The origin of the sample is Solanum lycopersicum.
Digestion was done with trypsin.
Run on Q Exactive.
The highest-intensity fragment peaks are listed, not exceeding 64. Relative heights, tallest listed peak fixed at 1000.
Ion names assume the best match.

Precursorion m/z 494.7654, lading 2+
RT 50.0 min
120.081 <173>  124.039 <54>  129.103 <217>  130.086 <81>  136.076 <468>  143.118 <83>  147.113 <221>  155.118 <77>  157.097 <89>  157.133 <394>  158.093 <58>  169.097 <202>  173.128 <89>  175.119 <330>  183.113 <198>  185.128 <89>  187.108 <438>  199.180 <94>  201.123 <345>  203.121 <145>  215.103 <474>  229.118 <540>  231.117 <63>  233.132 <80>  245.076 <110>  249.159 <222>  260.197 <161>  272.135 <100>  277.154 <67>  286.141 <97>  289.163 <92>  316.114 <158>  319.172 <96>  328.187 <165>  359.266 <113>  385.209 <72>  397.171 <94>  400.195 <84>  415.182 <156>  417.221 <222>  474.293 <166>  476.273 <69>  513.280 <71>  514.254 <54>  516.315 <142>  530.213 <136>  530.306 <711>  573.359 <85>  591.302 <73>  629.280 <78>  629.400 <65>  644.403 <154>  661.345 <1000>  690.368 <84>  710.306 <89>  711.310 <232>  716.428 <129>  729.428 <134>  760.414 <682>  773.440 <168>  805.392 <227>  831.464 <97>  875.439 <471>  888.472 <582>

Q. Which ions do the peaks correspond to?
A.
175.119	y1+
289.163	y2+
417.221	y3+
530.306	y4+
661.345	y5+
760.414	y6+
875.439	y7+
229.118	b2+
328.187	b3+
158.093	y1-NH3+
272.135	y2-NH3+
400.195	y3-NH3+
513.280	y4-NH3+
201.123	a2+

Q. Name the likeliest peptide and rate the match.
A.
1. LDVMLQNR [almost certain]

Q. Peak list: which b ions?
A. b2 and b3.